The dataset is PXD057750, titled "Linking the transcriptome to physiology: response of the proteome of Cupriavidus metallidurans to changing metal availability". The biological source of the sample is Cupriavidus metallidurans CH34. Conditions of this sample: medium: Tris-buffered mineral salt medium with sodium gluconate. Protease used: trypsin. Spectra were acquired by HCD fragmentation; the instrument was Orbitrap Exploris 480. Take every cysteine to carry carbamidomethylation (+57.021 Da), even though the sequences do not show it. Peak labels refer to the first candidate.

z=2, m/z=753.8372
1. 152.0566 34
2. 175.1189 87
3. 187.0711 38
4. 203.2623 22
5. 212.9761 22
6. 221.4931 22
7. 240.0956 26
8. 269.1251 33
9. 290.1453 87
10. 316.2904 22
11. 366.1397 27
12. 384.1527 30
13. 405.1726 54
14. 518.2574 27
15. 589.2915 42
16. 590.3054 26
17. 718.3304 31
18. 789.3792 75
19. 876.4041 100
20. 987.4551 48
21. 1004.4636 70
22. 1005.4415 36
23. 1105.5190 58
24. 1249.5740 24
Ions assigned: {"175.1189": "y1 +R", "290.1453": "y2 +D", "405.1726": "y3 +N[Deamidated]", "518.2574": "y4 +I", "589.2915": "y5 +A", "718.3304": "y6 +E", "789.3792": "y7 +A", "876.4041": "y8 +S", "1004.4636": "y9 +Q", "1105.5190": "y10 +T", "1249.5740": "y12 +GS", "187.0711": "b2 +EG", "240.0956": "b3-H2O", "384.1527": "b5-H2O"}
Assignment: EGAGSTQSAEAIN[Deamidated]DR [99%]
Formula: C58H95N19O28
Calculated monoisotopic mass: 1505.6594 Da
Precursor mass error: +0.3 ppm
Explained intensity: 72%
Bonds covered: 12 of 14
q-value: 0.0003
Protein match: Cytochrome c family protein (Rmet_3473, Q1LHN1)
Organism: Cupriavidus metallidurans
Observed mass: 1505.660 Da